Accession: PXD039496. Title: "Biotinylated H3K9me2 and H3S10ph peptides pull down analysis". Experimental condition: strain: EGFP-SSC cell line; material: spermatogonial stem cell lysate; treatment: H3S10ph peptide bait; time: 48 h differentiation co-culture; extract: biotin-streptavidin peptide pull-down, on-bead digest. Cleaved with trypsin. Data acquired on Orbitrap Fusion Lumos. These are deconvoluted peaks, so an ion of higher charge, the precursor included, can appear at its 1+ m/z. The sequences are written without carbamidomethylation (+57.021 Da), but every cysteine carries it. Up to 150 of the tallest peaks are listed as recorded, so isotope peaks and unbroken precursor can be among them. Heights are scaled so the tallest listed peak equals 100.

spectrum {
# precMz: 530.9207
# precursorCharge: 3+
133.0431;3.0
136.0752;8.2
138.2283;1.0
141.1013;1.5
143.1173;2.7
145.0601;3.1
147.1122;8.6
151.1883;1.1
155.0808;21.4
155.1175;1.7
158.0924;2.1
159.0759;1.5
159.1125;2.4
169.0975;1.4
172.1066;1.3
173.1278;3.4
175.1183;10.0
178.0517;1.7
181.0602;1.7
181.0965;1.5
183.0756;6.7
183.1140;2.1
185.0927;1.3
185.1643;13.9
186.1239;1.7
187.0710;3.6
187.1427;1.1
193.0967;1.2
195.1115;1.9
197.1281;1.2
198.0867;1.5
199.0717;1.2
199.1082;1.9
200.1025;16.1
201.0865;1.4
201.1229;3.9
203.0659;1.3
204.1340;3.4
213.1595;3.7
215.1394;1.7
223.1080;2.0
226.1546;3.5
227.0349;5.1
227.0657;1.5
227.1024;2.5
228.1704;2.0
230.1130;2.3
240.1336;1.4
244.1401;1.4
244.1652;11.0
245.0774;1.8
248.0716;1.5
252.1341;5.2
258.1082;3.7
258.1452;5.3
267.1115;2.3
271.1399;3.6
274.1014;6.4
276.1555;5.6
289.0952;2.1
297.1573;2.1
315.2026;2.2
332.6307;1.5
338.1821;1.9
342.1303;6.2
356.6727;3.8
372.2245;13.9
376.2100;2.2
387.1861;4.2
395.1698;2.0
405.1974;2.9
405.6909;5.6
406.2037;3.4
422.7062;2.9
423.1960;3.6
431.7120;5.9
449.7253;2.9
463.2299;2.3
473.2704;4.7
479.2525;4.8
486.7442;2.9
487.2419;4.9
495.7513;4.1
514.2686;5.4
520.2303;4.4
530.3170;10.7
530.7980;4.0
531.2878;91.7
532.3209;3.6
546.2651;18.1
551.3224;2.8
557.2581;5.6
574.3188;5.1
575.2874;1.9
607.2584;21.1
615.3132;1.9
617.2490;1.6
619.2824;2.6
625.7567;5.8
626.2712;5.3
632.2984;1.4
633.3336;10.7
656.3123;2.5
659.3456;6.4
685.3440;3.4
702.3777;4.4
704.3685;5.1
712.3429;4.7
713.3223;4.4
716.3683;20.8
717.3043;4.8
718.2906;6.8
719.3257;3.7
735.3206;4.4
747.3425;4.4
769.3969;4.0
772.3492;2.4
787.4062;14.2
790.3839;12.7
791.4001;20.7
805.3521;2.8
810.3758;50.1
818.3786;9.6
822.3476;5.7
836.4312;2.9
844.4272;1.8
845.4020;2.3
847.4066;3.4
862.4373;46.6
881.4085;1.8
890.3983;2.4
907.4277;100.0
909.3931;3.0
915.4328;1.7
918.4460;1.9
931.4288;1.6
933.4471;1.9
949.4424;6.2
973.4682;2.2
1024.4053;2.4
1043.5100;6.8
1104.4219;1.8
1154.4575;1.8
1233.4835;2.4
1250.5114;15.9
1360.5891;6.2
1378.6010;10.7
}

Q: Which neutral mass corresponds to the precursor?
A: A neutral mass of 1589.740 Da follows from (m/z − 1.00728) × 3.

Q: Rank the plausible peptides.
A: IVKPEDSSQSDEEK (very high)

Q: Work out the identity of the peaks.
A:
147.11 y(1)
185.16 a(2)
213.16 b(2)
258.15 y(2)-18
276.16 y(2)
376.21 b(7)-18^2
387.19 y(3)-18
405.20 y(3)
520.23 y(4)
607.26 y(5)
617.25 y(11)-17^2
625.76 y(11)^2
717.30 y(6)-18
718.29 y(6)-17
735.32 y(6)
769.40 b(7)
822.35 y(7)
909.39 y(8)
1024.41 y(9)
1233.48 y(11)-17
1250.51 y(11)
1360.59 y(12)-18
1378.60 y(12)

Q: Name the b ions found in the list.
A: b2 and b7.

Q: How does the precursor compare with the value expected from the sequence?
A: The theoretical value, m/z 530.9213, yields a relative error of -1.1 ppm.

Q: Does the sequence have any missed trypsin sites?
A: No missed sites.

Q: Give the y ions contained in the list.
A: y1, y2, y3, y4, y5, y6, y7, y8, y9, y11 and y12.